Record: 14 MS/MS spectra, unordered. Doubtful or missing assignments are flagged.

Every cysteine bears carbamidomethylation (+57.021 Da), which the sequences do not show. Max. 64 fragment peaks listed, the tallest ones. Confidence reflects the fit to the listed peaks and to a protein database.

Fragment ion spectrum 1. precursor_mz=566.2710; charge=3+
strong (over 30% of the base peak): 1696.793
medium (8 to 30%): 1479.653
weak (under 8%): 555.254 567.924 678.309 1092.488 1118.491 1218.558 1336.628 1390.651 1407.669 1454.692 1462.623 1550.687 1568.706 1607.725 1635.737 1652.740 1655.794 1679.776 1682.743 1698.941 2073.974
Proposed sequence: none found

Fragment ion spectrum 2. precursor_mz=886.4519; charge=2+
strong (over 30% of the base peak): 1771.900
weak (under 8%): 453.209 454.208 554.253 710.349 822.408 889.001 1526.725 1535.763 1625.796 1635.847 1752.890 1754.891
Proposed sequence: HVTDTGVGMTREELVK
How sure: 0.90
Alternative assignments: none found
Stretches of unproven order: H1-V2, T3-D4, G6-V7, G8-L14
What each peak is:
b4+	453.209
b5+	554.253
b7+	710.349
b14+	1526.725
y14+	1535.763
b15+	1625.796
parent+	1771.900

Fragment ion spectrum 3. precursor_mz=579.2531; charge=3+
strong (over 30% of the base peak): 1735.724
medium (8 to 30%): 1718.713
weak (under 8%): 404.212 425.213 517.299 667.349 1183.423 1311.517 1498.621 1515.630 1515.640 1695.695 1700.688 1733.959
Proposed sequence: GYFEYIEENKYSR with a potassium ion in place of a proton (+37.956 Da) (unlocalised)
How sure: 0.40
Alternative assignments: none found
What each peak is:
y3+	425.213
y5+	667.349
b9+	1183.423
b10+	1311.517
y11-NH3+	1498.621
y11+	1515.640
parent+	1735.724

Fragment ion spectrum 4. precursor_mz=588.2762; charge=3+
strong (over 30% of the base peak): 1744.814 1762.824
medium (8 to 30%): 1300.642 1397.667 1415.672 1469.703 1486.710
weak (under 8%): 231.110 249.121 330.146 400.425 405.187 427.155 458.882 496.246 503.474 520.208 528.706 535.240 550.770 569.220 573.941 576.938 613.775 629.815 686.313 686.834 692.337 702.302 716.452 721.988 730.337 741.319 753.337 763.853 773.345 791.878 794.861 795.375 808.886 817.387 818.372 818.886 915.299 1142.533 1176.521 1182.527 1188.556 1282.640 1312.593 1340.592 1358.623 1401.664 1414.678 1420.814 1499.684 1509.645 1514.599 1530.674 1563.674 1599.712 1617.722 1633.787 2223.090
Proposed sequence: unknown

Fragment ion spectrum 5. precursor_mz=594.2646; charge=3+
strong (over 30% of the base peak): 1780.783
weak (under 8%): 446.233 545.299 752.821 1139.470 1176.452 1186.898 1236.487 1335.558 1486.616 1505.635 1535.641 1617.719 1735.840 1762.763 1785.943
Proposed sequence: YLAEKYEWDVAEAR plus a calcium ion in place of two protons (+37.947 Da), site not determined
How sure: 0.40
Alternative assignments: none found
What each peak is:
y4+	446.233
y5+	545.299
y12++	752.821
y9+	1176.452
b9+	1236.487
b10+	1335.558
y12-H2O+	1486.616
b12+	1535.641
y13+	1617.719
parent+	1780.783

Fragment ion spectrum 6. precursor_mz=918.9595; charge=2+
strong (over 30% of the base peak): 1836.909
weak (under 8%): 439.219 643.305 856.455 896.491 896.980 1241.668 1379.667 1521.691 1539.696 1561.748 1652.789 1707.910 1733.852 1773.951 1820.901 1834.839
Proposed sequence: IAICPNNHEVHIYEK
How sure: 0.90
Alternative assignments: none found
Stretches of unproven order: I1-A2, P5-H11, E14-K15
What each peak is:
y3+	439.219
b11++	643.305
y11+	1379.667
y12-H2O+	1521.691
y12+	1539.696
b13+	1561.748
y13+	1652.789
parent+	1836.909

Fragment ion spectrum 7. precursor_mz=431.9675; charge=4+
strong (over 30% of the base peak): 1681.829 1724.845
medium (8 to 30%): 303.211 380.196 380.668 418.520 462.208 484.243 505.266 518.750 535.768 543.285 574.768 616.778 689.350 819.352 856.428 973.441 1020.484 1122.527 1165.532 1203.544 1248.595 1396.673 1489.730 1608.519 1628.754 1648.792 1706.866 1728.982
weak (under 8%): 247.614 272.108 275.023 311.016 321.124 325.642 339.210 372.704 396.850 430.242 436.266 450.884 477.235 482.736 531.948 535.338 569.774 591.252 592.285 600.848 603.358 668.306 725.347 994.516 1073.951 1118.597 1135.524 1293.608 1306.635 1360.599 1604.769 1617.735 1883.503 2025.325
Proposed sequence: NTLPTKETIEQEKR, carrying a calcium ion in place of two protons (+37.947 Da) at an undetermined site
How sure: 0.30
Alternative assignments: none found
What each peak is:
y2+	303.211
b8++	462.208
b9++	518.750
y4-NH3+	543.285
y5+	689.350
b10+	1165.532
b11+	1293.608
y11+	1396.673
parent+	1724.845

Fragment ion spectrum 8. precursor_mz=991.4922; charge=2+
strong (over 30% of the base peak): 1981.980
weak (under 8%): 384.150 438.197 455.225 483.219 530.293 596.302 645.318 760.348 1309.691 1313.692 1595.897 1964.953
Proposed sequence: ENAPAIIFIDEIDAIATK with a potassium ion in place of a proton (+37.956 Da) (unlocalised)
How sure: 0.35
Alternative assignments: none found
What each peak is:
a5+	455.225
b5+	483.219
b6+	596.302
b12-NH3+	1309.691
parent+	1981.980

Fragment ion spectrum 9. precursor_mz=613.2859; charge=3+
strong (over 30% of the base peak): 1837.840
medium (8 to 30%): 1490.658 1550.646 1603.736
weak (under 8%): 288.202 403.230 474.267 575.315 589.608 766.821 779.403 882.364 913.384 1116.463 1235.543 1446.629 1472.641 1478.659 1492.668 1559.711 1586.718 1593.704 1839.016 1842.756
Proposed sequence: AYLPVNESFGFTADLR with a calcium ion in place of two protons (+37.947 Da); the site is not settled
How sure: 0.90
Alternative assignments: none found
What each peak is:
y2+	288.202
y3+	403.230
y4+	474.267
y5+	575.315
y15+++	589.608
y7+	779.403
b10+	1116.463
y13-H2O+	1472.641
y13+	1490.658
b14+	1550.646
y14-NH3+	1586.718
y14+	1603.736
parent+	1837.840

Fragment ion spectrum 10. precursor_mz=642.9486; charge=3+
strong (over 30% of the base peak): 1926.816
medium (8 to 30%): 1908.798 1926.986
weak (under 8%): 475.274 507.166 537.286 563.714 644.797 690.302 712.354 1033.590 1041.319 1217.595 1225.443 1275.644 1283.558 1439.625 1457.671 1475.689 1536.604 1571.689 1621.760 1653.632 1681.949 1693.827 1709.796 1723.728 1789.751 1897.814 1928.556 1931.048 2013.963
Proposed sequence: HSMNPFCEIAVEEAVR + a potassium ion in place of a proton (+37.956 Da) (site open)
How sure: 0.40
Alternative assignments: none found
What each peak is:
b8+	1041.319
b10+	1225.443
y12-H2O+	1439.625
y13+	1571.689
b14+	1653.632
y15+	1789.751
parent+	1926.816

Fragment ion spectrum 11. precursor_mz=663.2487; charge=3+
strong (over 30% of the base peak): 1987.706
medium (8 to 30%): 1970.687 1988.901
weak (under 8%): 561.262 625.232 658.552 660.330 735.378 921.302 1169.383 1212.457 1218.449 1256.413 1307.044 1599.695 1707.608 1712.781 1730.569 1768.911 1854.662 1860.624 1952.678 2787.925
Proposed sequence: KEESEESDDDMGFGLFD and a potassium ion in place of a proton (+37.956 Da), position not fixed by the fragments
How sure: 0.40
Alternative assignments: none found
What each peak is:
y10+	1169.383
y11+	1256.413
b15+	1707.608
y15+	1730.569
b16+	1854.662
parent+	1987.706

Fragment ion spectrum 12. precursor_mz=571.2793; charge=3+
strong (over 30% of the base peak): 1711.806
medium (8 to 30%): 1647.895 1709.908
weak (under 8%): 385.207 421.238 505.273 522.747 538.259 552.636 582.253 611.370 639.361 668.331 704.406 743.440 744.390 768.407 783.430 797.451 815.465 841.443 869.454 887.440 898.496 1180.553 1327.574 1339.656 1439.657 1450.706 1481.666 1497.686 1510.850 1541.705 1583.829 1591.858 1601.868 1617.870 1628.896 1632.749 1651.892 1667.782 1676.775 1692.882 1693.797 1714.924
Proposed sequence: GITINAAHVEYSTAAR, carrying a potassium ion in place of a proton (+37.956 Da) at an undetermined site
How sure: 0.40
Alternative assignments: none found
What each peak is:
y5+	505.273
b10++	522.747
y6+	668.331
y12+	1327.574
y14+	1541.705
parent+	1711.806

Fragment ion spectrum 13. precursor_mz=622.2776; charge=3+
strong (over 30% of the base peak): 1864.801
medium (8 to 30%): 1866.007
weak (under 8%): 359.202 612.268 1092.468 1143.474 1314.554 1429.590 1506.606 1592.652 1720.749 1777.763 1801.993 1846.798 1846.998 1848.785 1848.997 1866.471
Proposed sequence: SGKYDLDFKSPDDPSR with a potassium ion in place of a proton (+37.956 Da); the site is not settled
How sure: 0.40
Alternative assignments: none found
What each peak is:
y3+	359.202
b9+	1092.468
y11+	1314.554
y12+	1429.590
b13+	1506.606
y13+	1592.652
y14+	1720.749
y15+	1777.763
parent+	1864.801

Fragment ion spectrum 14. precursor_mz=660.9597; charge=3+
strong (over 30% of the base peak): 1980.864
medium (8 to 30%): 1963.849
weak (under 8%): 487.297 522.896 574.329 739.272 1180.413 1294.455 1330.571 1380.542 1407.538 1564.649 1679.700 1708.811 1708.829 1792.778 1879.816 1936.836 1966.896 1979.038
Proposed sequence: TSIDAYDNFDNISLAQR + a calcium ion in place of two protons (+37.947 Da) (site open)
How sure: 0.90
Alternative assignments: none found
What each peak is:
y4+	487.297
y5+	574.329
b10+	1180.413
b11+	1294.455
y11+	1330.571
b12+	1407.538
y14+	1679.700
y15+	1792.778
y16+	1879.816
parent+	1980.864

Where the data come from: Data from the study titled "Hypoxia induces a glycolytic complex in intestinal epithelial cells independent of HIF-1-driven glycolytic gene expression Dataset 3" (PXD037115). Species sampled: Homo sapiens. The study asks how hypoxia promotes glycolysis beyond HIF-1-driven transcription of glycolytic enzymes. Rate-limiting glycolytic enzymes were immunoprecipitated from Caco-2 intestinal epithelial cells kept in normoxia or hypoxia (1% O2), and their interactomes were analysed by mass spectrometry. Digestion: trypsin. The data come from Q Exactive. The peak lists were processed by MaxQuant, which moves fragments of known charge to their 1+ m/z.